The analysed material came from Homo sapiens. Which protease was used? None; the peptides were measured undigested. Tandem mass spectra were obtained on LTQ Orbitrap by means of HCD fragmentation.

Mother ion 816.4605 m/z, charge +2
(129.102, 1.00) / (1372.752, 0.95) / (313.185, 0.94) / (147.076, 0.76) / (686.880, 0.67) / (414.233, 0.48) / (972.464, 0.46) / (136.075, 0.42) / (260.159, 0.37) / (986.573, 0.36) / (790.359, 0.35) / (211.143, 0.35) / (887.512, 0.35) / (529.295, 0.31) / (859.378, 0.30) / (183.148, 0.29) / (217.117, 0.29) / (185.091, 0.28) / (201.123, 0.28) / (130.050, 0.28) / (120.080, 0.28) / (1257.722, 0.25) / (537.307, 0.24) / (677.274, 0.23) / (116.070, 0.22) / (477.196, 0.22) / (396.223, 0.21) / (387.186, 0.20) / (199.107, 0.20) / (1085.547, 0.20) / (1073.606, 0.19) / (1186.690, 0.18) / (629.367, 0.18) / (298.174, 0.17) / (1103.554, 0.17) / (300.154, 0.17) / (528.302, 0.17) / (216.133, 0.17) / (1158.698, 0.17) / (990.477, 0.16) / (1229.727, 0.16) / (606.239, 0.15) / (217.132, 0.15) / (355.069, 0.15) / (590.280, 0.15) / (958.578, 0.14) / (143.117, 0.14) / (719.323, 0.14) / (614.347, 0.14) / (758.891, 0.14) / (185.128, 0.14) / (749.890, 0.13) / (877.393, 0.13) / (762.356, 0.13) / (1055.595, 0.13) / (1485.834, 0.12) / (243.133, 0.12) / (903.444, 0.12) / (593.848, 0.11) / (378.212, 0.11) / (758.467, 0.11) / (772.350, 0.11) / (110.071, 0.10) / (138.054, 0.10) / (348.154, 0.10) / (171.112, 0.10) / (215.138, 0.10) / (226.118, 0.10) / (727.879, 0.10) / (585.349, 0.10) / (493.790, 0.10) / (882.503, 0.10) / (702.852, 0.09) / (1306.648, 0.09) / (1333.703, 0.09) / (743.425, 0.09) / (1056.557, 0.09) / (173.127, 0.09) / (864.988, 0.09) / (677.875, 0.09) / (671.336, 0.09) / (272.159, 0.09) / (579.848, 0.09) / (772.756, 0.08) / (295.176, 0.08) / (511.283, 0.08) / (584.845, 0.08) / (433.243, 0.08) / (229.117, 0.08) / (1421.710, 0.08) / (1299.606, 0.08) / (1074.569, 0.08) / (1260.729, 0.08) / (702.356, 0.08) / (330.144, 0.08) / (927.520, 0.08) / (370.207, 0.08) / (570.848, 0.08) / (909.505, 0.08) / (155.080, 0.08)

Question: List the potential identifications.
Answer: GLKGRVFEVSLADLQ (high, 99%)

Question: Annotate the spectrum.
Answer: b13 1372.752 | y1 147.076 | b13^2 686.880 | y2 260.159 | b9 986.573 | b8 887.512 | y1-17 130.050 | immonium F 120.080 | b12 1257.722 | b10^2 537.307 | SLAD internal 387.186 | b10 1073.606 | b11 1186.690 | b12^2 629.367 | y10-17 1103.554 | LAD internal 300.154 | b10-18^2 528.302 | a11 1158.698 | a12 1229.727 | a9 958.578 | a2 143.117 | b10-18 1055.595 | b14 1485.834 | y2-17 243.133 | b11^2 593.848 | b7 758.467 | b2 171.112 | b11-18^2 iso1 585.349 | b9^2 493.790 | y12 1333.703 | b14^2 743.425 | b13-18^2 677.875 | SLA internal 272.159 | b11-18^2 584.845